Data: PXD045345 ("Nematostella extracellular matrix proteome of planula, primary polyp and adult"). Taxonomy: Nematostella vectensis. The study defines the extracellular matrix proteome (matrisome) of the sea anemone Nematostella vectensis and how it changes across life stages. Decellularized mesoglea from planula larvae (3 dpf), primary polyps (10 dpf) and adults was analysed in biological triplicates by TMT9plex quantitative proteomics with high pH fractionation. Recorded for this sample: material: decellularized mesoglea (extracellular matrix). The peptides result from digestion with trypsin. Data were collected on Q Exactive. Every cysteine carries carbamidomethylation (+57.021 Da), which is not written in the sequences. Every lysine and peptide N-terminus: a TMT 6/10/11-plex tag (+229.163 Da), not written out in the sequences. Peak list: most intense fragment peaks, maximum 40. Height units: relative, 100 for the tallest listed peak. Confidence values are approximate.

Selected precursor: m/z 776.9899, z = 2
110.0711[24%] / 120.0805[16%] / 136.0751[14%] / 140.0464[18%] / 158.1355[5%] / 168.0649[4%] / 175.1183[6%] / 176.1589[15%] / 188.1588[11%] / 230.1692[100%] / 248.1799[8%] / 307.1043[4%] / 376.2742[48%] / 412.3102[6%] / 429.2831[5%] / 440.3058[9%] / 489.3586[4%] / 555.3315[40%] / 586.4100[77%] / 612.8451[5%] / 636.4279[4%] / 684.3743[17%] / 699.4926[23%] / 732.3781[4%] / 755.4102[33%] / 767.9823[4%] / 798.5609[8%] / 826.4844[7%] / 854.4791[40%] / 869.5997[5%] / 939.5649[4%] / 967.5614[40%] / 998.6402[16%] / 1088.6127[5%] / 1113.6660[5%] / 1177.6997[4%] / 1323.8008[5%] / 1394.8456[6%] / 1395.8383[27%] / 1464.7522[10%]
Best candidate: LPDEVALPIK
Conf.: weak
Other candidates: LPDEAVLPIK [weak]
These differ by one swap of neighbours.
Peak identities (best match):
- tag ion, 230.1692
- y1+, 376.2742
- a2+, 412.3102
- b2+, 440.3058
- y2+, 489.3586
- b3+, 555.3315
- y3+, 586.4100
- b4+, 684.3743
- y4+, 699.4926
- parent-H2O++, 767.9823
- a6+, 826.4844
- b6+, 854.4791
- y6+, 869.5997
- a7+, 939.5649
- b7+, 967.5614
- y7+, 998.6402
- y8+, 1113.6660
- b9+, 1177.6997